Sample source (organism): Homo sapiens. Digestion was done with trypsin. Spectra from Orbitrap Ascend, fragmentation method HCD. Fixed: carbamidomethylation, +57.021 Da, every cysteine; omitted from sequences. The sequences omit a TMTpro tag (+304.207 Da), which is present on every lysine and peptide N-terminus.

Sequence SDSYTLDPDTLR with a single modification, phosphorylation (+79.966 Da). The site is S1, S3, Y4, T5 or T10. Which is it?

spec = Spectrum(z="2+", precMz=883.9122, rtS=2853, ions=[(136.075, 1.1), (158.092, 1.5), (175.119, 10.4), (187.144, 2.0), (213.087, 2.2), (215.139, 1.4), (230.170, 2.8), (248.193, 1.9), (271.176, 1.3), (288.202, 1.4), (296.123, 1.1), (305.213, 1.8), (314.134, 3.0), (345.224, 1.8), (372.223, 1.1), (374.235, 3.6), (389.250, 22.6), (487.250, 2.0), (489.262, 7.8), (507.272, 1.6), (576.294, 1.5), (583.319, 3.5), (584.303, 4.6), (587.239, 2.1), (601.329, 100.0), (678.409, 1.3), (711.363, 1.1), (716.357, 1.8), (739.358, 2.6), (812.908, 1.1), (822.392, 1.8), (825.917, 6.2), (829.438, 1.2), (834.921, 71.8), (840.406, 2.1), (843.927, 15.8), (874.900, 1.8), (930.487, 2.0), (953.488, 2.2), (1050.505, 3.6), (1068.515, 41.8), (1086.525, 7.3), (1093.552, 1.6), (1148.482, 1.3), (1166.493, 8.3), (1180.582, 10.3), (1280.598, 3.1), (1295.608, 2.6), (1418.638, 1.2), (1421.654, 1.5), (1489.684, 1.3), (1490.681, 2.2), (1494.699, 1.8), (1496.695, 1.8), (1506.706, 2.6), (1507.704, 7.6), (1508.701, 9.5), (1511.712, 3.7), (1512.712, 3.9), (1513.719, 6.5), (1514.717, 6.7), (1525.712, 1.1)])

S[Phospho]DSYTLDPDTLR, with S1 as the site. It is S1, and not S3, that fits b2 at 587.239, y10 at 1180.582 and y11 at 1295.608. What is seen for b2 at 587.239, y10 at 1180.582 and y11 at 1295.608 fits S1 and does not fit Y4. The evidence from b2 at 587.239, y10 at 1180.582 and y11 at 1295.608 fits S1 and not T5.

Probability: 99%
Peak annotations: Imm-Y (136.075) | y1-NH3 (158.092) | y1 (175.119) | TL-CO internal (187.144) | DP internal (213.087) | TL internal (215.139) | y2-NH3 (271.176) | y2 (288.202) | PDT-H2O internal (296.123) | intact tag (305.213) | PDT internal (314.134) | y3-NH3 (372.223) | y3 (389.250) | y4-NH3 (487.250) | b2-H3PO4 (489.262) | b3-H3PO4 (576.294) | y5-H2O (583.319) | y5-NH3 (584.303) | b2 (587.239) | y5 (601.329) | y6 (716.357) | b4-H3PO4 (739.358) | y7 (829.438) | parent-H3PO4^2 (834.921) | b5-H3PO4 (840.406) | parent-H2O^2 (874.900) | y8 (930.487) | b6-H3PO4 (953.488) | b7-H3PO4 (1068.515) | y9 (1093.552) | b7-H2O (1148.482) | b7 (1166.493) | y10 (1180.582) | b9-H3PO4 (1280.598) | y11 (1295.608)